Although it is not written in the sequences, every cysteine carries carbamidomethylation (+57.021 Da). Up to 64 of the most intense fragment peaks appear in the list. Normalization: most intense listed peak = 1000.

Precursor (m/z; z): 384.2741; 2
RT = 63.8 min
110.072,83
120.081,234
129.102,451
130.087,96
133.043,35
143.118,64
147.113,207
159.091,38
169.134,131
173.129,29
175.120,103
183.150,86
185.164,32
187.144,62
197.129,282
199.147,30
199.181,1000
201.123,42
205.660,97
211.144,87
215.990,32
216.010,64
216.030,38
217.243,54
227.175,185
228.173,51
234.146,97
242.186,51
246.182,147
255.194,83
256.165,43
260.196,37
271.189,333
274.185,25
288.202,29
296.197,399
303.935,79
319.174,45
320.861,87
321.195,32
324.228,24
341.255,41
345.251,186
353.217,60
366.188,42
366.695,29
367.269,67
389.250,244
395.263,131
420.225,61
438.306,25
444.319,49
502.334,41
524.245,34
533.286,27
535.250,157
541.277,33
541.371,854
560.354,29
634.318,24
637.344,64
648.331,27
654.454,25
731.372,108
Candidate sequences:
* IIPVVVK, 0.50
* LLPVVVK, 0.50
Observed mass: 766.534 Da
What each peak is (first sequence):
mz,ion
199.18,a2
541.37,y5
129.10,y1-H2O
296.20,int PVV
271.19,y5²⁺
197.13,int PV
147.11,y1
345.25,y3
227.18,b2
246.18,y2
169.13,int PV-CO
395.26,int PVVV
130.09,y1-NH3
211.14,int IP
183.15,int IP-CO
228.17,y2-H2O
444.32,y4
654.45,y6
324.23,b3

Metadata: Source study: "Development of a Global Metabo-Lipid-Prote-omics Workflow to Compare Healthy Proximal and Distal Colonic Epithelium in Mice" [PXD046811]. The sample analysed here came from Mus musculus. Proximal and distal colonic epithelium of healthy wild-type mice were compared using a combined metabolomics, lipidomics and proteomics workflow. Each colon region was sampled from four mice in three biopsies each. The proteomics data are label-free. Proteolysis was carried out with trypsin. For these measurements the instrument was Q Exactive HF-X and fragmentation was done by HCD.